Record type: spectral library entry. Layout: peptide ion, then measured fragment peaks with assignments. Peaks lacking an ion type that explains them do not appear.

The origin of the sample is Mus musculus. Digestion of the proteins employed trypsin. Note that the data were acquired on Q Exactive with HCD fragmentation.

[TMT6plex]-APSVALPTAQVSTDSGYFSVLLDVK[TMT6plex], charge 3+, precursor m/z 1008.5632
120.081 6 F immonium
136.076 15 Y immonium
171.113 7 internal VA
181.097 24 internal PT-H2O
187.108 5 internal SV
199.108 15 internal PT
200.103 7 internal AQ
230.170 30 whole tag
252.134 16 internal PTA-H2O
270.145 8 internal PTA
273.213 10 a(1)
301.208 27 b(1)
376.276 86 y(1)
398.204 37 internal PTAQ
475.345 73 y(2)
485.293 8 b(3)
497.272 4 internal PTAQV
556.366 7 a(4)
584.361 24 b(4)
590.372 49 y(3)
627.402 4 a(5)
655.398 81 b(5)
703.456 29 y(4)
740.487 10 a(6)
768.482 100 b(6)
816.539 19 y(5)
915.610 5 y(6)
966.584 5 b(8)
1002.641 6 y(7)
1037.620 7 b(9)
1165.682 5 b(10)
P(correct): 0.99

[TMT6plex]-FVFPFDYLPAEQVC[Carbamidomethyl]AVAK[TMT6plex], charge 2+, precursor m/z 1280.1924
120.081 6 F immonium
136.076 4 Y immonium
141.103 5 internal PA-CO
169.097 8 internal PA
217.134 8 internal FP-CO
230.171 100 whole tag
245.129 3 internal FP
298.140 9 internal PAE
331.144 3 internal VC[Carbamidomethyl]A
349.244 36 a(1)
360.156 19 internal PFD
376.276 25 y(1)
377.239 97 b(1)
426.198 10 internal PAEQ
447.314 32 y(2)
476.308 86 b(2)
523.218 6 internal PFDY
525.269 5 internal PAEQV
546.382 8 y(3)
595.382 19 a(3)
617.420 10 y(4)
623.376 45 b(3)
777.449 10 y(5)
876.518 6 y(6)
982.526 24 b(6)
1004.576 3 y(7)
1145.591 5 b(7)
1258.670 5 b(8)
1301.712 9 y(10)
P(correct): 0.99